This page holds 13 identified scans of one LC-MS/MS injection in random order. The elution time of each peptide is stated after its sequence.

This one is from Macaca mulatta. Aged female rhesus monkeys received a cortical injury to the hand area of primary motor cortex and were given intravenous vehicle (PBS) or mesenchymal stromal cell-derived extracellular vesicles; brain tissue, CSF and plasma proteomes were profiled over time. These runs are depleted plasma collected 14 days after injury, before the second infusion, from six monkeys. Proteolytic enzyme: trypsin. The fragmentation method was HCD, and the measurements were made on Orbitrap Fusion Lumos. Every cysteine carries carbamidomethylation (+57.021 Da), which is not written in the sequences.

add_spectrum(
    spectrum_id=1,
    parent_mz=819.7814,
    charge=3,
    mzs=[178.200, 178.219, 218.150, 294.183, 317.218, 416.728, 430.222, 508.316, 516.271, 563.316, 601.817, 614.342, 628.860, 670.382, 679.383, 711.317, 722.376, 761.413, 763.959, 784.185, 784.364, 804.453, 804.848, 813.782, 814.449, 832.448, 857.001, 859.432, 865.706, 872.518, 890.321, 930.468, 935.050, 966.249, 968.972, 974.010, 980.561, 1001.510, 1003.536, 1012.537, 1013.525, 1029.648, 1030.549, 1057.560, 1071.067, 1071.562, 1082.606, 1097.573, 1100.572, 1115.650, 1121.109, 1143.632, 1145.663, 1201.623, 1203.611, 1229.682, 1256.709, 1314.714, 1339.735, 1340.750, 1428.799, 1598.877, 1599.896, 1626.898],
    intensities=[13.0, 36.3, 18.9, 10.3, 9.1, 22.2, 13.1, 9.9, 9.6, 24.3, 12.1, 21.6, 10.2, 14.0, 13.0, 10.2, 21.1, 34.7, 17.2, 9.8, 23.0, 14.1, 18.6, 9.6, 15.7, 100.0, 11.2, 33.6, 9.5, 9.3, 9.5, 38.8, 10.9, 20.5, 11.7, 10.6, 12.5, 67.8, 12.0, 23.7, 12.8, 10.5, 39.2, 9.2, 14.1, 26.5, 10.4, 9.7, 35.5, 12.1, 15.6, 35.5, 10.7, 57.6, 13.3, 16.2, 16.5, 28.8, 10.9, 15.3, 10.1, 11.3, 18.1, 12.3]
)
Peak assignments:
218.150  y2
317.218  y3
722.376  y6
859.432  y7
430.222  y7++
930.468  y8
1001.510  y9
1100.572  y10
1201.623  y11
1314.714  y12
614.342  b5
761.413  b6
832.448  b7
416.728  b7++
1030.549  b9
1143.632  b10
1256.709  b11
628.860  b11++
679.383  b12++
1071.067  b19++
804.453  y15-H2O++
814.449  b7-H2O
1012.537  b9-H2O
1013.525  b9-NH3
563.316  b10-H2O++
1339.735  b12-H2O
1340.750  b12-NH3
670.382  b12-H2O++
813.782  prec-H2O+++
1071.562  b19++ iso1
Rank 1: RNPFVFAPTLLTVAAHFEEVAK
Confidence in the match: 99%
Elution time: 141.7 minutes

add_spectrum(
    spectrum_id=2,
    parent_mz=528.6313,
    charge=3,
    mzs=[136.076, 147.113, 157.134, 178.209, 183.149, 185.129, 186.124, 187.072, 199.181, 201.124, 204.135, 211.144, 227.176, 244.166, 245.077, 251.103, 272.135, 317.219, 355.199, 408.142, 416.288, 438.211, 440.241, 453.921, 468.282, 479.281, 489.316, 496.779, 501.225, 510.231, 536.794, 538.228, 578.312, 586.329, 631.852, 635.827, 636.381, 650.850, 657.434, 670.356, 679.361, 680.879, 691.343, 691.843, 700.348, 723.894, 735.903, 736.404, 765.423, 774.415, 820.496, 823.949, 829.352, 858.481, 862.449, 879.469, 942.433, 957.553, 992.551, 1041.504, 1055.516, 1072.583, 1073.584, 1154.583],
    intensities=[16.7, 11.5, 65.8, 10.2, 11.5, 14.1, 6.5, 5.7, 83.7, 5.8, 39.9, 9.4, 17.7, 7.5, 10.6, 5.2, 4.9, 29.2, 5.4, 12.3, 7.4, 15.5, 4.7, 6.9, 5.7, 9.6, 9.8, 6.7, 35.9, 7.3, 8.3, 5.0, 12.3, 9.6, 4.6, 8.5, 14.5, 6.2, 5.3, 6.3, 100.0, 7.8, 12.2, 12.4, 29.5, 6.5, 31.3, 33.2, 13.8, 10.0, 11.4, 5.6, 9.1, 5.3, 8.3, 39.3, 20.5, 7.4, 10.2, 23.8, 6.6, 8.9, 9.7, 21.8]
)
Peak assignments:
147.113  y1
204.135  y2
317.219  y3
416.288  y4
657.434  y6
820.496  y7
957.553  y8
479.281  y8++
1072.583  y9
536.794  y9++
586.329  y10++
650.850  y11++
679.361  y12++
735.903  y13++
227.176  b2
1055.516  b9
186.124  y2-H2O
670.356  y12-H2O++
199.181  a2
187.072  int GE
136.076  immonium Y
736.404  y13++ iso1
1073.584  y9 iso1
Rank 1: LLGEVDHYQLVLGK
Confidence in the match: 99%
Probably mixed in: AIEDYINEFSVRK [z=3] - b2 185.129, y4 489.316, y5 636.381, y6 765.423, y7 879.469, y8 992.551
Elution time: 89.0 minutes

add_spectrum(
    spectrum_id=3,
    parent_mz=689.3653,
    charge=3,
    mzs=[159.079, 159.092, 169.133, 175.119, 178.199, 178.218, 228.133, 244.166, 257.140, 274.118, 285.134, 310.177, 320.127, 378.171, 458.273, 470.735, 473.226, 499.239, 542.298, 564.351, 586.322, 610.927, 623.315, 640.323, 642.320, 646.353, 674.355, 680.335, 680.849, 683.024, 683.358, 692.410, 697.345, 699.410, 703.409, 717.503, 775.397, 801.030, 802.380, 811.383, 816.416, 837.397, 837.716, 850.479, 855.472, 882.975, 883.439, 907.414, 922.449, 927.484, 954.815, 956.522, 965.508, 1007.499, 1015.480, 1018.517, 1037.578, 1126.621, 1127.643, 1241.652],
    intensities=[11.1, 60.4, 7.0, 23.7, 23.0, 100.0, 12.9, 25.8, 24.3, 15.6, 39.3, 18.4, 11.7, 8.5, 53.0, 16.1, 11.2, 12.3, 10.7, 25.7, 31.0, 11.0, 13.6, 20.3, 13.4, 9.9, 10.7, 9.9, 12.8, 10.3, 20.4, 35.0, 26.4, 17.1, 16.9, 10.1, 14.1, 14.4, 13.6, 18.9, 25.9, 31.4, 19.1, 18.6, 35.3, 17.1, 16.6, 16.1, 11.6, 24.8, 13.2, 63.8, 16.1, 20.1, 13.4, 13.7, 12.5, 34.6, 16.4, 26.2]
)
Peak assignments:
175.119  y1
564.351  y4
692.410  y5
855.472  y6
956.522  y7
1126.621  y9
1241.652  y10
285.134  b2
640.323  b5
697.345  b6
470.735  b8++
882.975  y15-NH3++
922.449  b8-H2O
257.140  a2
683.358  prec-H2O+++
Rank 1: HFQNLGKDGLTYQYLIR
Confidence in the match: 99%
Elution time: 80.0 minutes

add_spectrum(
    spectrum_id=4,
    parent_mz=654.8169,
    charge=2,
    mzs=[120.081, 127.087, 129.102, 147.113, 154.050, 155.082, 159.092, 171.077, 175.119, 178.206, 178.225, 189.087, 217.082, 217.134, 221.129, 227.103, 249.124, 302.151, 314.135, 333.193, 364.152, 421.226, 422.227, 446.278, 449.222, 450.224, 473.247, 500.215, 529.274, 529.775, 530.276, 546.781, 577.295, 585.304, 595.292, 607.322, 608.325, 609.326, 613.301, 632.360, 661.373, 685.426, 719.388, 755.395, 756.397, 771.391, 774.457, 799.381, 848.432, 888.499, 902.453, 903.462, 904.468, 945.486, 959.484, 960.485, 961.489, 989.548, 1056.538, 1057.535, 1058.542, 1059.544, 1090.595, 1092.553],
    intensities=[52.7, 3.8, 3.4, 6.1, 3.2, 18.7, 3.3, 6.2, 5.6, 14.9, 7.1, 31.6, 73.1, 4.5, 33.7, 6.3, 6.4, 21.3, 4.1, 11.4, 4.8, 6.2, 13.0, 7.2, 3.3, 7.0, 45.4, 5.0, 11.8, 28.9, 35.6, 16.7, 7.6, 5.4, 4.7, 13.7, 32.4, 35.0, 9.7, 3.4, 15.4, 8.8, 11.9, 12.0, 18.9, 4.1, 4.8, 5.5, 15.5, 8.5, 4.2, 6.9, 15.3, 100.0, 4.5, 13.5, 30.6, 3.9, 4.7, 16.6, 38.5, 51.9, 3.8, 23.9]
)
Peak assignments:
147.113  y1
333.193  y2
446.278  y3
632.360  y4
719.388  y5
848.432  y6
945.486  y7
473.247  y7++
1092.553  y8
546.781  y8++
217.082  b2
364.152  b3
129.102  y1-H2O
189.087  a2
314.135  int PES
500.215  int PESW
613.301  int PESWL
799.381  int PESWLW
120.081  immonium F
159.092  immonium W
Rank 1: SEFPESWLWK
Confidence in the match: 99%
Elution time: 123.7 minutes

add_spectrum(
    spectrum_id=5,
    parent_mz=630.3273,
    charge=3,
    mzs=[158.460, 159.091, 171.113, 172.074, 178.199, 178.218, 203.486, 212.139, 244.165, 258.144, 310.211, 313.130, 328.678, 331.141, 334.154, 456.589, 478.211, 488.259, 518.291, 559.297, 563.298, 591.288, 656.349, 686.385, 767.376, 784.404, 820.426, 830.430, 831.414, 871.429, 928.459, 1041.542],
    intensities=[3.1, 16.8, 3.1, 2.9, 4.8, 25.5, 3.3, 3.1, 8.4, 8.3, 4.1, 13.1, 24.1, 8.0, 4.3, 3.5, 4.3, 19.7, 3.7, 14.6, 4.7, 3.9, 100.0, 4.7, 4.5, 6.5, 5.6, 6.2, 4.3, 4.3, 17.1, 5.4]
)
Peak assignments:
488.259  y5
559.297  y6
656.349  y7
328.678  y7++
784.404  y8
871.429  y9
928.459  y10
1041.542  y11
331.141  b3
478.211  b4
591.288  b5
767.376  y8-NH3
313.130  b3-H2O
830.430  b8-H2O
563.298  a5
171.113  int LG
258.144  int TGV
334.154  int WF
159.091  immonium W
Rank 1: GSWFLTGVLGSQPAGGQAR
Confidence in the match: 99%
Elution time: 125.3 minutes

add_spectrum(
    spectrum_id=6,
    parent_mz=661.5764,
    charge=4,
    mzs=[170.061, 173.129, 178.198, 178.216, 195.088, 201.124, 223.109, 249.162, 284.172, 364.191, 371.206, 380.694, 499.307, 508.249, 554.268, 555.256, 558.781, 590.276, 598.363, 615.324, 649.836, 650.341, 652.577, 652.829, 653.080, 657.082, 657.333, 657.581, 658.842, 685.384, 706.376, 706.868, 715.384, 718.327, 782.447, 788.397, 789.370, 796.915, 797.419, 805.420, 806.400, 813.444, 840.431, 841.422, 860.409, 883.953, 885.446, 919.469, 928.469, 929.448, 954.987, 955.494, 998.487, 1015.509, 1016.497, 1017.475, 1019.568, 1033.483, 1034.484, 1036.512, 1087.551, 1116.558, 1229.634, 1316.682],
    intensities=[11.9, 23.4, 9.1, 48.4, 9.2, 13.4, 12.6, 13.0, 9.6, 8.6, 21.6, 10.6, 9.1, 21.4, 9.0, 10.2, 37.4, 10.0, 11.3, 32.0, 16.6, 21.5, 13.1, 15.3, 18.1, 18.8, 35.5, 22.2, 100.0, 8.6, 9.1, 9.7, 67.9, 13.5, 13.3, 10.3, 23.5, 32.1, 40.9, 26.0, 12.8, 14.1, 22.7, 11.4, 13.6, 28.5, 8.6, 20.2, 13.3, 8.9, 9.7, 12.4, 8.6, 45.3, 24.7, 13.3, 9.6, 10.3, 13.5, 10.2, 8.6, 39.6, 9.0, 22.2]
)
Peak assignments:
284.172  y2
371.206  y3
499.307  y4
685.384  y5
813.444  y6
928.469  y7
1015.509  y8
508.249  y8++
1116.558  y9
558.781  y9++
1229.634  y10
615.324  y10++
1316.682  y11
658.842  y11++
715.384  y12++
796.915  y13++
840.431  y14++
883.953  y15++
919.469  y16++
954.987  y17++
1036.512  y18++
998.487  y8-NH3
649.836  y11-H2O++
706.376  y12-H2O++
706.868  y12-NH3++
788.397  y13-NH3++
554.268  b5-H2O
555.256  b5-NH3
718.327  b6-NH3
789.370  b7-NH3
860.409  b8-NH3
1033.483  b10-H2O
1034.484  b10-NH3
806.400  b15-NH3++
657.082  prec-H2O++++
657.333  prec-NH3++++
173.129  int LS-CO
201.124  int LS
364.191  int SYL
650.341  y11-H2O++ iso1
657.581  prec-NH3++++ iso1
797.419  y13++ iso1
955.494  y17++ iso1
Rank 1: QSNNKYAASSYLSLTSDQWKSHK
Confidence in the match: 99%
Elution time: 58.0 minutes

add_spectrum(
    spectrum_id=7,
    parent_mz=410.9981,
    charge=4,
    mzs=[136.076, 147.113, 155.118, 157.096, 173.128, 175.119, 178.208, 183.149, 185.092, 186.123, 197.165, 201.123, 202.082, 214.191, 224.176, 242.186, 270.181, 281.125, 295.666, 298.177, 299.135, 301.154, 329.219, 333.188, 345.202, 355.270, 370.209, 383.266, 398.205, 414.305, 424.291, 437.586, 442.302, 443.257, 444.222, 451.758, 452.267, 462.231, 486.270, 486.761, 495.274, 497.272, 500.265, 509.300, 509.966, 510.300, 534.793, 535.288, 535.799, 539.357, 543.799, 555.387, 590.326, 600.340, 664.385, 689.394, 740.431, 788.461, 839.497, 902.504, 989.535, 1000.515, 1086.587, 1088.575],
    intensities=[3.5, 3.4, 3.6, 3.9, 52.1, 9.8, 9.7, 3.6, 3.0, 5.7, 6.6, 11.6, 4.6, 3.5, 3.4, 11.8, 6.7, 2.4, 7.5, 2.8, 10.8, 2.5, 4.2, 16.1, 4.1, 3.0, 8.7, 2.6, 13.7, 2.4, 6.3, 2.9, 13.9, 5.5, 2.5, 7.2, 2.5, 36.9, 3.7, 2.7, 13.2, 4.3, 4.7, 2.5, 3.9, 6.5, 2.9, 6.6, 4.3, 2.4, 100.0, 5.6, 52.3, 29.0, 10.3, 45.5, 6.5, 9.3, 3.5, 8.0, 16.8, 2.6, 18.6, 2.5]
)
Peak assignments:
175.119  y1
333.188  y3
462.231  y4
590.326  y5
295.666  y5++
689.394  y6
345.202  y6++
788.461  y7
902.504  y8
451.758  y8++
989.535  y9
495.274  y9++
1086.587  y10
543.799  y10++
600.340  y11++
664.385  y12++
443.257  y12+++
509.966  y14+++
201.123  b2
442.302  b4
555.387  b5
444.222  y4-H2O
486.270  y9-H2O++
486.761  y9-NH3++
534.793  y10-H2O++
535.288  y10-NH3++
424.291  b4-H2O
173.128  a2
414.305  a4
157.096  int PS-CO
185.092  int PS
202.082  int SN
214.191  int LK-CO
242.186  int LK
281.125  int PSN-H2O
298.177  int LPS
299.135  int PSN
329.219  int SLK
355.270  int LKL
398.205  int PSNV
497.272  int PSNVV
510.300  y14+++ iso1
Rank 1: LSLKLPSNVVKESAR
Confidence in the match: 99%
Elution time: 62.5 minutes

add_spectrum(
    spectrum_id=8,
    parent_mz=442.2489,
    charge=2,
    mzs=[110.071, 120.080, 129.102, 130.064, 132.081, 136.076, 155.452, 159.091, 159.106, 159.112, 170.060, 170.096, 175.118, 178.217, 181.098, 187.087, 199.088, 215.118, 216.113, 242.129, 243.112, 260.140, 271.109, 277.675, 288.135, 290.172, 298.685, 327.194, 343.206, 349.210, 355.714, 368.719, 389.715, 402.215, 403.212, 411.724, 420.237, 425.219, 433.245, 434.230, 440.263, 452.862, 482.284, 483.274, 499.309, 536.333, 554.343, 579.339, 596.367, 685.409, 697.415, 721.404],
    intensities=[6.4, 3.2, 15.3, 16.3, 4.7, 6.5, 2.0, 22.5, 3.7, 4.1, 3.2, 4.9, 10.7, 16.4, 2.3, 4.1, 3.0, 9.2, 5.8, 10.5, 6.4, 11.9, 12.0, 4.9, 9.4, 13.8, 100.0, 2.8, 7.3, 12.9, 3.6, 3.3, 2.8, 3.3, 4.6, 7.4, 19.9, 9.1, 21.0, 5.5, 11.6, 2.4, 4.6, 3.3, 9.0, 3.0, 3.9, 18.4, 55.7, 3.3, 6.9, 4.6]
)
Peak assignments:
175.118  y1
499.309  y4
596.367  y5
298.685  y5++
697.415  y6
349.210  y6++
288.135  b2
482.284  y4-NH3
579.339  y5-NH3
290.172  y5-NH3++
260.140  a2
433.245  prec-H2O++
159.091  immonium W
Rank 1: WTPPRAR
Confidence in the match: 98%
Elution time: 26.5 minutes

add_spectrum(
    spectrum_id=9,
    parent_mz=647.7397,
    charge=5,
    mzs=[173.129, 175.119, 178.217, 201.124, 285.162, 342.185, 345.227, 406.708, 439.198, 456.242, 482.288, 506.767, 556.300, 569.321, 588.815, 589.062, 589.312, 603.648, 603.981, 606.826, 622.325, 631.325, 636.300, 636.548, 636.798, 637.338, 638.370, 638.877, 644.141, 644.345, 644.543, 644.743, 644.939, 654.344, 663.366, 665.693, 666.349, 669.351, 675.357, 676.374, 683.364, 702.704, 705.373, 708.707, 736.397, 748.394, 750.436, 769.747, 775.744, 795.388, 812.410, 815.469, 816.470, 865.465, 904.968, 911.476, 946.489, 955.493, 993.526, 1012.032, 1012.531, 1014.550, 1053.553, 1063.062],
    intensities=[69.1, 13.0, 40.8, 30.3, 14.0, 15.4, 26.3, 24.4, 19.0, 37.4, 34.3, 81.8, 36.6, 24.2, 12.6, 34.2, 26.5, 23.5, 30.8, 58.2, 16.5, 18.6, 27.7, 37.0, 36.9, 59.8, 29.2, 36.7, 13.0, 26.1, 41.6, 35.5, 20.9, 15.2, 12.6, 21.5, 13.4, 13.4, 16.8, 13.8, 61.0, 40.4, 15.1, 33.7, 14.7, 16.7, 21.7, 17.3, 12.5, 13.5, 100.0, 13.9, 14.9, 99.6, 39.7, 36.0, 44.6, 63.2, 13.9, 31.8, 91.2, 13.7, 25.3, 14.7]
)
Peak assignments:
175.119  y1
345.227  y3
482.288  y4
569.321  y5
285.162  y5++
683.364  y6
342.185  y6++
812.410  y7
406.708  y7++
911.476  y8
456.242  y8++
1012.531  y9
506.767  y9++
556.300  y10++
606.826  y11++
663.366  y12++
705.373  y19+++
750.436  b6
865.465  b7
993.526  b8
904.968  b15++
603.648  b15+++
955.493  b16++
637.338  b16+++
1012.032  b17++
708.707  b18+++
795.388  y7-NH3
946.489  b16-H2O++
1053.553  b18-H2O++
644.141  prec-H2O^5
644.345  prec-NH3^5
173.129  int TV-CO
201.124  int TV
603.981  b15+++ iso1
644.543  prec-NH3^5 iso1
644.743  prec-NH3^5 iso2
644.939  prec-NH3^5 iso3
Rank 1: YRVFALDQKMRPSTDTITVTVENSHGLR
Confidence in the match: 99%
Elution time: 78.6 minutes

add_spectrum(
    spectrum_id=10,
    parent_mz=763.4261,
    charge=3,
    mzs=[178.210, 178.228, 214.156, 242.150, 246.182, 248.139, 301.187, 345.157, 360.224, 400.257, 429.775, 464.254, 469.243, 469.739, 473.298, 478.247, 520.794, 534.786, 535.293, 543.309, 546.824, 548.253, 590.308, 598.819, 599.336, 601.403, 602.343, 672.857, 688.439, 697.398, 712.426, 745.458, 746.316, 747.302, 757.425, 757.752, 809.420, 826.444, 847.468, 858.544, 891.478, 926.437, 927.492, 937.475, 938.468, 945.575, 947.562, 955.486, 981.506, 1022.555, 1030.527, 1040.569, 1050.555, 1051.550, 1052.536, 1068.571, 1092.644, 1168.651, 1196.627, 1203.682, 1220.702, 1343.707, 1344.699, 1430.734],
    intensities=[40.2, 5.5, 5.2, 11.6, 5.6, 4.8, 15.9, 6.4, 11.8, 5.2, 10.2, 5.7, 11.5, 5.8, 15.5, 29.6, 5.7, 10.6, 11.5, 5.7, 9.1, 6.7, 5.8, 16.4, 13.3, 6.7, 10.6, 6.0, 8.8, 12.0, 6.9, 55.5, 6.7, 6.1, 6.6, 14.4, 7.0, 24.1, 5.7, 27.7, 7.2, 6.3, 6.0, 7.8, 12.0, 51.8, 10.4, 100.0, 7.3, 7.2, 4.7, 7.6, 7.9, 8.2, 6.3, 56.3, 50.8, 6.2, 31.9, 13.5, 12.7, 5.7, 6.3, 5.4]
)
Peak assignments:
246.182  y2
360.224  y3
601.403  y5
688.439  y6
745.458  y7
858.544  y8
429.775  y8++
945.575  y9
1092.644  y10
546.824  y10++
1220.702  y11
242.150  b2
697.398  b6
826.444  b7
955.486  b8
478.247  b8++
1068.571  b9
534.786  b9++
1196.627  b10
598.819  b10++
1343.707  b11
1430.734  b12
1203.682  y11-NH3
602.343  y11-NH3++
809.420  b7-NH3
937.475  b8-H2O
938.468  b8-NH3
469.243  b8-H2O++
469.739  b8-NH3++
1050.555  b9-H2O
1051.550  b9-NH3
590.308  b10-NH3++
214.156  a2
927.492  a8
1040.569  a9
757.425  prec-H2O+++
757.752  prec-NH3+++
535.293  b9++ iso1
1344.699  b11 iso1
Rank 1: QIRGLEEELQFSLGSKINVK
Confidence in the match: 99%
Elution time: 101.3 minutes

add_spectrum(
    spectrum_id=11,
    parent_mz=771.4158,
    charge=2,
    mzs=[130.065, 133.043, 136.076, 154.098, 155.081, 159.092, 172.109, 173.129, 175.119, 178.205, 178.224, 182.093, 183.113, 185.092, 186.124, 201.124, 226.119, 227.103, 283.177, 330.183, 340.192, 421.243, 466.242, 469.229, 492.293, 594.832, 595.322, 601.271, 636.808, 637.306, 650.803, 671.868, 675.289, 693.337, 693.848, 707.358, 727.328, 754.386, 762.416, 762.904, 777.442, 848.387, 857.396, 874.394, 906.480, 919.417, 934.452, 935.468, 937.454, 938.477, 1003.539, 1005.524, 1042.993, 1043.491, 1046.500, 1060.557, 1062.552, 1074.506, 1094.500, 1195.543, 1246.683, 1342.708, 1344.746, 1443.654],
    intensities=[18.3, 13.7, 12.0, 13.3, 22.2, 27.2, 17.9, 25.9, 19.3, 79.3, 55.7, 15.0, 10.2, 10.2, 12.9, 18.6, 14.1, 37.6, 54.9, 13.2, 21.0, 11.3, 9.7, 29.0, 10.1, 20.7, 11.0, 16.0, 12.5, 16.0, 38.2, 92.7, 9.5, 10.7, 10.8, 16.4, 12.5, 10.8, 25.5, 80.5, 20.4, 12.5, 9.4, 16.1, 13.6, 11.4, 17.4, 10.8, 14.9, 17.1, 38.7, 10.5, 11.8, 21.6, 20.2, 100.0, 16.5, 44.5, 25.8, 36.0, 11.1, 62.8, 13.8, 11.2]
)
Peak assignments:
175.119  y1
492.293  y4
777.442  y6
906.480  y7
1003.539  y8
1060.557  y9
594.832  y10++
671.868  y12++
182.093  b2-H2O
172.109  a2
762.416  prec-H2O++
762.904  prec-NH3++
226.119  int APG
283.177  int PGK
159.092  immonium W
Rank 1: QAPGKGPEWVGFIR
Confidence in the match: 99%
Elution time: 77.0 minutes

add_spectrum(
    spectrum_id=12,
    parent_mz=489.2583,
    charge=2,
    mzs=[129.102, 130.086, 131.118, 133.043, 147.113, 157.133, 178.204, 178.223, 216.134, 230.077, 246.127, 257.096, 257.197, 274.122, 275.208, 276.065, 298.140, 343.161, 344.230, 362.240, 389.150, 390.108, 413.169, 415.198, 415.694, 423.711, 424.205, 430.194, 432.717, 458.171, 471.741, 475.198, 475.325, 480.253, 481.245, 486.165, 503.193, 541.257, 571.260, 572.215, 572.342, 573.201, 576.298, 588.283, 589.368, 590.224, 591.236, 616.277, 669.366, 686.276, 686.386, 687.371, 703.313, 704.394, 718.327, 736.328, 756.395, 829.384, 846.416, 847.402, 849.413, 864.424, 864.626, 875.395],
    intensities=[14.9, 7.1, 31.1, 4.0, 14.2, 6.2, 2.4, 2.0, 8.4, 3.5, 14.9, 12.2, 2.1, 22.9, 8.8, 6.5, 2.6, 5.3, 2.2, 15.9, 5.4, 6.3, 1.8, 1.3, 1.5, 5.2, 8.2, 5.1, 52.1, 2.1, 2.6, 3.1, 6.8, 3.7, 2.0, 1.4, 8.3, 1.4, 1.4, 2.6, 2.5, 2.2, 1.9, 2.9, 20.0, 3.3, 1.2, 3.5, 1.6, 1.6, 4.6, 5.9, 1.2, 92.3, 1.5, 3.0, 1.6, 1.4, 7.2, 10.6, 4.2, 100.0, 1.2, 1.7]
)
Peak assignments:
147.113  y1
275.208  y2
362.240  y3
475.325  y4
589.368  y5
704.394  y6
864.424  y7
432.717  y7++
274.122  b2
389.150  b3
503.193  b4
616.277  b5
703.313  b6
129.102  y1-H2O
130.086  y1-NH3
257.197  y2-H2O
344.230  y3-H2O
572.342  y5-NH3
686.386  y6-H2O
687.371  y6-NH3
846.416  y7-H2O
847.402  y7-NH3
423.711  y7-H2O++
424.205  y7-NH3++
486.165  b4-NH3
686.276  b6-NH3
246.127  a2
475.198  a4
588.283  a5
480.253  prec-H2O++
216.134  int SK
230.077  int DN
276.065  int CD
343.161  int DNL
390.108  int CDN
430.194  int DNLS
133.043  immonium C(cam)
Rank 1: LCDNLSKK
Confidence in the match: 99%
Elution time: 22.7 minutes

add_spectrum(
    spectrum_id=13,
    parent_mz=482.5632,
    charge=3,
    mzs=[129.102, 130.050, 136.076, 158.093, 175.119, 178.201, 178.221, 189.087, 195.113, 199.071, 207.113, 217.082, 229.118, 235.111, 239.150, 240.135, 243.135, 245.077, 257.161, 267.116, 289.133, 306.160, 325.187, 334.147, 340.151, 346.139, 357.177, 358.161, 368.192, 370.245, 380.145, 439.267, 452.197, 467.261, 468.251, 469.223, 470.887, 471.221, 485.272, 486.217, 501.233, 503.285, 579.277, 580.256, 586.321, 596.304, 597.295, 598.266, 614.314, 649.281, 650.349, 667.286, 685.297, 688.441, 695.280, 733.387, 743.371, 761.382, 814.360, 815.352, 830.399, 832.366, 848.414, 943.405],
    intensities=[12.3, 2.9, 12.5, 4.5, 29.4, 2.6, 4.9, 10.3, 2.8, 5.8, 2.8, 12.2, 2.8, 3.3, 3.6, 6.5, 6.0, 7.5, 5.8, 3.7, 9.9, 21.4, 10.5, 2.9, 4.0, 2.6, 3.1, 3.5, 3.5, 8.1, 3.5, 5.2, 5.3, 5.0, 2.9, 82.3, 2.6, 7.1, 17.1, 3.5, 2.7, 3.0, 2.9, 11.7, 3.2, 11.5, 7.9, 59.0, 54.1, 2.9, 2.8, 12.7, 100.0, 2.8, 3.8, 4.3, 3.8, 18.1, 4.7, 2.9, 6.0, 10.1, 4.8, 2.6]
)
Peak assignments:
175.119  y1
306.160  y2
469.223  y3
598.266  y4
685.297  y5
832.366  y6
257.161  b2
370.245  b3
485.272  b4
614.314  b5
761.382  b6
848.414  b7
158.093  y1-NH3
289.133  y2-NH3
452.197  y3-NH3
580.256  y4-H2O
667.286  y5-H2O
334.147  y5-H2O++
814.360  y6-H2O
943.405  y7-H2O
239.150  b2-H2O
240.135  b2-NH3
467.261  b4-H2O
596.304  b5-H2O
743.371  b6-H2O
830.399  b7-H2O
586.321  a5
733.387  a6
189.087  int SE-CO
199.071  int SE-H2O
217.082  int SE
229.118  int LD
245.077  int DE
340.151  int LDE-H2O
357.177  int QLD
358.161  int LDE
380.145  int SEY
486.217  int QLDE
136.076  immonium Y
Rank 1: KQLDEFSEYMR
Confidence in the match: 99%
Elution time: 61.5 minutes